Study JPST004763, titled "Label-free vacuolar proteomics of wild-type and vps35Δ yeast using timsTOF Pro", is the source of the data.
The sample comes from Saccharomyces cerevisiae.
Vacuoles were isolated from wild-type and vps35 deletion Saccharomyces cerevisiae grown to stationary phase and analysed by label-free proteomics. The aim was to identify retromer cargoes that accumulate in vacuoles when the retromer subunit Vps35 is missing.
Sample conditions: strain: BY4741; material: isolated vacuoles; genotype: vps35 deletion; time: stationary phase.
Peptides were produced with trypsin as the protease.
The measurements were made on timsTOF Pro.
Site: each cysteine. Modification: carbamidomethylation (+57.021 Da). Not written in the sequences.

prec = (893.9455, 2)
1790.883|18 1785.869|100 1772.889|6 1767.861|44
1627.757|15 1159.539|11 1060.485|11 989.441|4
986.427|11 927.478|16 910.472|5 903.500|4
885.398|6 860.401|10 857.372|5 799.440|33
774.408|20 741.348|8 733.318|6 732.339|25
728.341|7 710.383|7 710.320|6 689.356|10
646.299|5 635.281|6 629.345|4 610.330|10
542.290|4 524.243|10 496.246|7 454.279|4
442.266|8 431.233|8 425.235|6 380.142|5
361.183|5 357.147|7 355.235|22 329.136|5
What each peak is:
635.281,y5
732.339,y6
860.401,y7
989.441,y8
1060.485,y9
1159.539,y10
355.235,b3
442.266,b4
927.478,b8
425.235,b4-NH3
610.330,b5-H2O
710.383,b6-NH3
910.472,b8-NH3
Ranked matches:
1. QLLSWVAEQPTEEEK | 0.99
Modified residues: none | Formula: C79H123N19O28 | Calculated mass: 1785.8785 Da | Explained intensity: 28% | Protein: ATP-dependent helicase NAM7 (NAM7, P30771) | Location: 173-187 | Species: Saccharomyces cerevisiae | Measured neutral mass: 1785.876 Da